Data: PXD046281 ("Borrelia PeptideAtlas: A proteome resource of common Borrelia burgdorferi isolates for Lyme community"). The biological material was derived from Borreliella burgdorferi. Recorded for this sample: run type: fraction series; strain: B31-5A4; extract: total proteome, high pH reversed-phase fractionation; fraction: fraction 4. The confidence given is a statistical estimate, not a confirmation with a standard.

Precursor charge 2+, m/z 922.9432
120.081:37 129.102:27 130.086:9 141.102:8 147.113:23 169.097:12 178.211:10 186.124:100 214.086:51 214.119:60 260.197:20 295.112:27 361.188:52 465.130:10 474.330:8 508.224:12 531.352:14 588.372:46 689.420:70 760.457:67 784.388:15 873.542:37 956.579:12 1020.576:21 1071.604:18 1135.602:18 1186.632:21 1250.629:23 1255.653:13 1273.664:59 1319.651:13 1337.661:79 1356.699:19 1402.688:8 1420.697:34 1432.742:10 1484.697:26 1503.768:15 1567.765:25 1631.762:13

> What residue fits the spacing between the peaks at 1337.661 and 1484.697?
The gap comes to 147.036. The residue that fits is methionine (M) with oxidation, residue mass 147.035.

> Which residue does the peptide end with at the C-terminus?
K = lysine.

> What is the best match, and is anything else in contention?
NVFM[Oxidation]SDDM[Oxidation]LATGGTLIK
Conf.: 0.99

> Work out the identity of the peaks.
120.081 (imm. F); 129.102 (y_1-H2O); 130.086 (y_1-NH3); 147.113 (y_1); 186.124 (a_2); 214.119 (b_2); 260.197 (y_2); 295.112 (int FM[Oxidation]); 361.188 (b_3); 465.130 (int M[Oxidation]SDD); 474.330 (y_4); 508.224 (b_4); 531.352 (y_5); 588.372 (y_6); 689.420 (y_7); 760.457 (y_8); 873.542 (y_9); 956.579 (y_10-CH4SO); 1020.576 (y_10); 1071.604 (y_11-CH4SO); 1135.602 (y_11); 1186.632 (y_12-CH4SO); 1250.629 (y_12); 1273.664 (y_13-CH4SO); 1319.651 (y_13-H2O); 1337.661 (y_13); 1420.697 (y_14-CH4SO); 1484.697 (y_14); 1567.765 (y_15-CH4SO); 1631.762 (y_15)

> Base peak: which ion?
It is a_2 at m/z 186.124: the first 2 residues (NV), charge 1+, minus CO.

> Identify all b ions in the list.
b2, b3 and b4.